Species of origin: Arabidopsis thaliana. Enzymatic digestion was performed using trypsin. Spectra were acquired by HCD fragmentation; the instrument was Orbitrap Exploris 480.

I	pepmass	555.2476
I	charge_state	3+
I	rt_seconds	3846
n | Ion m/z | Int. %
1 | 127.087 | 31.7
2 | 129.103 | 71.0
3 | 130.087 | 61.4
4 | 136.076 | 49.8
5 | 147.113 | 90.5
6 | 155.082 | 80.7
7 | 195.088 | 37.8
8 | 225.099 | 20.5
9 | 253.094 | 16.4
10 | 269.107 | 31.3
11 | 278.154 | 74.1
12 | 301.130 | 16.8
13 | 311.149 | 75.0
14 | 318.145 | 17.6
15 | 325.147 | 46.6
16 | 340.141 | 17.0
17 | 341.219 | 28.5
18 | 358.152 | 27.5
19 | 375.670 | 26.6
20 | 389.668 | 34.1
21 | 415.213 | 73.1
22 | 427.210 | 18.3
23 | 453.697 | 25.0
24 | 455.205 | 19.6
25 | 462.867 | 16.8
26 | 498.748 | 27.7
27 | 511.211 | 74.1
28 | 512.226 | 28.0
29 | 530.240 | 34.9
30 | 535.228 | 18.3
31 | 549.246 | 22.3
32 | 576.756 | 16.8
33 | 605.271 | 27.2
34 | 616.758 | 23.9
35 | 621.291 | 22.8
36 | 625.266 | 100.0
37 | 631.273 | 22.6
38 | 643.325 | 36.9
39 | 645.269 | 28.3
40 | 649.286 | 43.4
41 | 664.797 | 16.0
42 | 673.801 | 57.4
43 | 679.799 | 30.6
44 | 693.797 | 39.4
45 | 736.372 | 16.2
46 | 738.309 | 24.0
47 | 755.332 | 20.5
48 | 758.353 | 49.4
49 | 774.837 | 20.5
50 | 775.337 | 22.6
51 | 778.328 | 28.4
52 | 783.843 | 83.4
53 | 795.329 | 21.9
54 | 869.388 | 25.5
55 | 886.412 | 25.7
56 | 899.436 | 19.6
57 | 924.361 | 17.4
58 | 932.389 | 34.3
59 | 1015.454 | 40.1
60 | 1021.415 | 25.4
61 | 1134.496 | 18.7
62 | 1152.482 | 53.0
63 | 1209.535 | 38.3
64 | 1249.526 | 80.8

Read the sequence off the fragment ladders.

The 3+ precursor ion, m/z 555.2476, has neutral mass 1662.721 Da.

y series, read from the C-terminus, starting from water plus a proton (19.018):
y1 147.113: +128.095 = K
y2 278.154: +131.041 = M
y3 415.213: +137.059 = H
y4 530.240: +115.027 = D
y5 643.325: +113.085 = L/I
y6 758.353: +115.028 = D
y7 886.412: +128.059 = Q
y8 1015.454: +129.042 = E
y10 1209.535: +194.081 = a gap that fits G + H (order open)
Last y -> MH+ (whole peptide): 454.19 = a gap (residues unknown)

b ladder from the N-terminus, baseline proton = 1.007:
b2 155.082: +154.075 = a gap that fits G + P (order open)
b3 318.145: +163.063 = Y
b4 455.205: +137.060 = H
b5 512.226: +57.021 = G
b6 649.286: +137.060 = H
b7 778.328: +129.042 = E
b9 1021.415: +243.087 = a gap that fits D + Q, or E + N, or G + W (order open)
b10 1134.496: +113.081 = L/I
b11 1249.526: +115.030 = D
Gap from the last b ion to MH+ - H2O: 396.19 = a gap (residues unknown)

That gives [154.075]YHGHEQDLDHMK; these steps do not settle the rest. I and L are not distinguished.

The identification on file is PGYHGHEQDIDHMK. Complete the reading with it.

- PG: calculated 154.074, observed 154.075
Its calculated mass is 1662.721 Da, and the precursor gives 1662.721.

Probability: 99%
Labelled peaks:
- 127.09: a2+
- 129.10: y1-H2O+
- 130.09: y1-NH3+
- 136.08: Imm-Y
- 147.11: y1+
- 155.08: b2+
- 195.09: int. HG
- 225.10: int. DH-CO
- 253.09: int. DH
- 269.11: int. HM
- 278.15: y2+
- 301.13: int. YH
- 318.15: b3+
- 325.15: b6++
- 358.15: int. GYH
- 389.67: b7++
- 415.21: y3+
- 427.21: a4+
- 453.70: b8++
- 455.21: b4+
- 511.21: b9++
- 512.23: b5+
- 530.24: y4+
- 549.25: p-H2O+++
- 576.76: y9++
- 605.27: y10++
- 616.76: b11-NH3++
- 621.29: a6+
- 625.27: b11++
- 631.27: b6-H2O+
- 643.33: y5+
- 649.29: b6+
- 664.80: y11-H2O++
- 673.80: y11++
- 693.80: b12++
- 755.33: y12++
- 758.35: y6+
- 774.84: y13-H2O++
- 775.34: y13-NH3++
- 778.33: b7+
- 783.84: y13++
- 869.39: y7-NH3+
- 886.41: y7+
- 1015.45: y8+
- 1021.42: b9+
- 1134.50: b10+
- 1209.54: y10+
- 1249.53: b11+